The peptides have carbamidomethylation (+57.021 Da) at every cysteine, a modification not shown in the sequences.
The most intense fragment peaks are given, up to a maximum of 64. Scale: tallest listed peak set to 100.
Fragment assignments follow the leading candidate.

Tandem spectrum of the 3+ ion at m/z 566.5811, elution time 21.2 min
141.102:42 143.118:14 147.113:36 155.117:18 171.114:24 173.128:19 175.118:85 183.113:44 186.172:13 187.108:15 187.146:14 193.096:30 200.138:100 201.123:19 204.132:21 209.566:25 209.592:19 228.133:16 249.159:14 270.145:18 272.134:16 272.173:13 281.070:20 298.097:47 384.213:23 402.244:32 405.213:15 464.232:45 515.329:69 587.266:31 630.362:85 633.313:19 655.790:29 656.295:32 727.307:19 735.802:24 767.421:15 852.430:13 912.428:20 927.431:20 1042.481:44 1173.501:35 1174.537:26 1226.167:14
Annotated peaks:
  175.118 y1
  402.244 y3
  515.329 y4
  630.362 y5
  767.421 y6
  384.213 y6^2+
  927.431 y7
  464.232 y7^2+
  1042.481 y8
  1173.501 y9
  587.266 y9^2+
  655.790 y10^2+
  735.802 y11^2+
  228.133 b2
  272.134 y2-NH3
  200.138 a2
  298.097 internal CH
  656.295 y10^2+ iso1
Peptide call: NLCHMDCHDLLNR [very strong]
Formula: C67H108N24O22S3
Mass error: -1.0 ppm
Intensity explained: 58%
Bonds covered: 10 of 12
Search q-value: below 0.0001
Protein match: Sperm acrosome-associated protein 5 (SPACA5, Q96QH8)
Measured neutral mass: 1696.721 Da
Order not fixed by the main ion series: N1-L2, L11-N12

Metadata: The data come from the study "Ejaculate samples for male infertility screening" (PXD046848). The sample derives from Homo sapiens. Experimental condition: material: whole ejaculate; clinical group: healthy normozoospermic fertile. The proteins were cleaved with trypsin. Recorded on Q Exactive HF.